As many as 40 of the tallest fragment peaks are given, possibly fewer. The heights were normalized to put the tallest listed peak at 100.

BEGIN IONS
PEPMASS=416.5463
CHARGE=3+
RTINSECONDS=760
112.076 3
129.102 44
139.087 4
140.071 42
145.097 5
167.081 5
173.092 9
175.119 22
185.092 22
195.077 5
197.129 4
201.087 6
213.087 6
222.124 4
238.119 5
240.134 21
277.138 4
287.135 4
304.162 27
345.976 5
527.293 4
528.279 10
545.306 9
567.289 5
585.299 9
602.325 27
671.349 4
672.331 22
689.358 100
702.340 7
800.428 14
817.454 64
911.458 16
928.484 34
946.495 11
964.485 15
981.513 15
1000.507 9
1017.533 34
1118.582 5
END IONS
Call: ETAEKSGQIER, probability 99%
Modifications: none
Elemental formula: C50H86N16O21
Monoisotopic mass: 1246.6153 Da
Matched intensity: 65%
Bond coverage: 9 of 10
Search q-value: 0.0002
Neutral mass: 1246.617 Da
Residues the ladder does not order: Q8-I9
Assignments: TA-CO internal at 145.097; TA internal at 173.092; y1+ at 175.119; AE internal at 201.087; b2-H2O+ at 213.087; y2-NH3+ at 287.135; y2+ at 304.162; y4-H2O+ at 527.293; y4-NH3+ at 528.279; y4+ at 545.306; y5-NH3+ at 585.299; y5+ at 602.325; y6-H2O+ at 671.349; y6-NH3+ at 672.331; y6+ at 689.358; y7-NH3+ at 800.428; y7+ at 817.454; y8-H2O+ at 928.484; y8+ at 946.495; y9-NH3+ at 1000.507; y9+ at 1017.533; y10+ at 1118.582

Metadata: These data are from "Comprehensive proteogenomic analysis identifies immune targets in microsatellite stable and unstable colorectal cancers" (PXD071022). Organism of origin: Homo sapiens. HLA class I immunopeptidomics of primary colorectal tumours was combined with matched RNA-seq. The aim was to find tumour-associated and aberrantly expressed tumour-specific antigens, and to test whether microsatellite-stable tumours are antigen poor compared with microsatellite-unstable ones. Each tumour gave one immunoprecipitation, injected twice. Conditions of this sample: material: primary tumor tissue (colon); clinical group: colorectal adenocarcinoma; extract: HLA class I peptides (W6/32 immunoprecipitation). No digest: the peptides were measured without adding a protease. Instrument used: Orbitrap Ascend.